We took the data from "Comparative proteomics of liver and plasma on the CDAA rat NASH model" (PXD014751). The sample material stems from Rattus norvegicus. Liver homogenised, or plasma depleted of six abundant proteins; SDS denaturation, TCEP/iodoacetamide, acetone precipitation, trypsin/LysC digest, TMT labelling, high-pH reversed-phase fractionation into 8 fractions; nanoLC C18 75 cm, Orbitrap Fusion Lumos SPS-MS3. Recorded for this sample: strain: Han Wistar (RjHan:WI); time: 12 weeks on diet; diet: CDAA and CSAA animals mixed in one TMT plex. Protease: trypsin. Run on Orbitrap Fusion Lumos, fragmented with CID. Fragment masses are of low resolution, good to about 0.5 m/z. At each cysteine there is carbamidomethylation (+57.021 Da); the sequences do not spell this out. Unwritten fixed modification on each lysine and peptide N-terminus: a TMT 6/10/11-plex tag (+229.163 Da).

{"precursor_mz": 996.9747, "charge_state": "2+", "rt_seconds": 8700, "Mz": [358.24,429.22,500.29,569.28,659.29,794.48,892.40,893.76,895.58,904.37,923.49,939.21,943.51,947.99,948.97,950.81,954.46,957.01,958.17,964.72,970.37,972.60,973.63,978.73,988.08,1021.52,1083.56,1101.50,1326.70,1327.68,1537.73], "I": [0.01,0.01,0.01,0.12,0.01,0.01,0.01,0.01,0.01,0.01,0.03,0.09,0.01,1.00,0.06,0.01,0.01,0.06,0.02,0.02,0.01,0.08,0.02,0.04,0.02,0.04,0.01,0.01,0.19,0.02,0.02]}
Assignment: QAAS(ph)PQEPSELEELR, 99%
Chemical formula: C78[13C]4H135N21[15N]O33P
Monoisotopic mass: 1991.9404 Da
Mass error: -2.8 ppm
Bonds covered: 6 of 14
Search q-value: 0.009
Precursor neutral mass: 1991.935 Da
Stretches of unproven order: P5-Q6, P8-R15
Marked peaks: 358.24 (b1); 429.22 (b2); 500.29 (b3); 569.28 (b4-H3PO4); 794.48 (b6-H3PO4); 892.40 (b6); 923.49 (b7-H3PO4); 947.99 (precursor-H3PO4^2+); 954.46 (y8-H2O); 972.60 (y8); 973.63 (y8 M+1); 988.08 (precursor-H2O^2+); 1021.52 (b7); 1083.56 (y9-H2O); 1326.70 (y11); 1327.68 (y11 M+1); 1537.73 (y14-H3PO4)